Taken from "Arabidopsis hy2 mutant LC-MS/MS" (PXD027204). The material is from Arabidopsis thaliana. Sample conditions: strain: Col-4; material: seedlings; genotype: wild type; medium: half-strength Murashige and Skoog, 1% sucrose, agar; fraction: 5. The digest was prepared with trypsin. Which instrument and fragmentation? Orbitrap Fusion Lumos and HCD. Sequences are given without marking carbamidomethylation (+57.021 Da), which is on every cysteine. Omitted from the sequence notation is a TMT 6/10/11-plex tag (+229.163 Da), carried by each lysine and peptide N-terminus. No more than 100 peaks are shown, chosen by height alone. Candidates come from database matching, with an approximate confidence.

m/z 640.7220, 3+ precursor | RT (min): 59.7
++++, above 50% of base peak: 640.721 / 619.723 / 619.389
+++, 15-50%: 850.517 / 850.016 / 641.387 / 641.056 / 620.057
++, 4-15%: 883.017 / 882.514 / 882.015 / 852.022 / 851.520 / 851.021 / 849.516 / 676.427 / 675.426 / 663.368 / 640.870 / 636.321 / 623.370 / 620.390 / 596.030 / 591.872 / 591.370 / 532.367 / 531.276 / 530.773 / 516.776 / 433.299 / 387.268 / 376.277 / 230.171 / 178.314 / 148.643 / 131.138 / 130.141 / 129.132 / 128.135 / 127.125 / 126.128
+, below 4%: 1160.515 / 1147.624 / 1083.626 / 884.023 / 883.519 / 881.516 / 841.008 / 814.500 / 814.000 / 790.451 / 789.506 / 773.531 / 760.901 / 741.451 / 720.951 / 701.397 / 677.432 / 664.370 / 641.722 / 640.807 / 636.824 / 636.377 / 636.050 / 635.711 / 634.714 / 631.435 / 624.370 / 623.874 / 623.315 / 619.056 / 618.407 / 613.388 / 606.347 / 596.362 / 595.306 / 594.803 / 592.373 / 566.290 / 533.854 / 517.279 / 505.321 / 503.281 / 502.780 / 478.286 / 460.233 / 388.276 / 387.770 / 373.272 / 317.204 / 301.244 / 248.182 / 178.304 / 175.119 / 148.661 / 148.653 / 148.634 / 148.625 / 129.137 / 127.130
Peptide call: SVKPM(ox)LDGLEK (prob. 90%)
PTMs: oxidation on M5 | Elemental formula: C77[13C]12H153N16[15N]3O24S | Intensity explained: 63% | Bonds covered: 7 of 10 | Measured neutral mass: 1919.144 Da
Labelled peaks: y1 376.277 | y2 505.321 | y3 618.407 | y4 675.426 | y5 790.451 | y8 1147.624 | b1 317.204 | b3 773.531 | b3(2+) 387.268 | b7(2+) 623.370 | y8-CH4SO 1083.626 | precursor-CH4SO(3+) 619.389 | precursor-H2O(3+) 634.714 | precursor(3+) 640.721 | cleaved tag 230.171 | reporter 126.128 | reporter 127.125 | reporter 127.130 | reporter 128.135 | reporter 129.132 | reporter 129.137 | reporter 130.141 | reporter 131.138 | b3(2+) iso1 387.770 | precursor-CH4SO(3+) iso1 619.723 | precursor-CH4SO(3+) iso2 620.057 | precursor-CH4SO(3+) iso3 620.390 | b7(2+) iso1 623.874 | b7(2+) iso2 624.370 | precursor(3+) iso1 641.056 | precursor(3+) iso2 641.387 | precursor(3+) iso3 641.722 | y4 iso1 676.427 | y4 iso2 677.432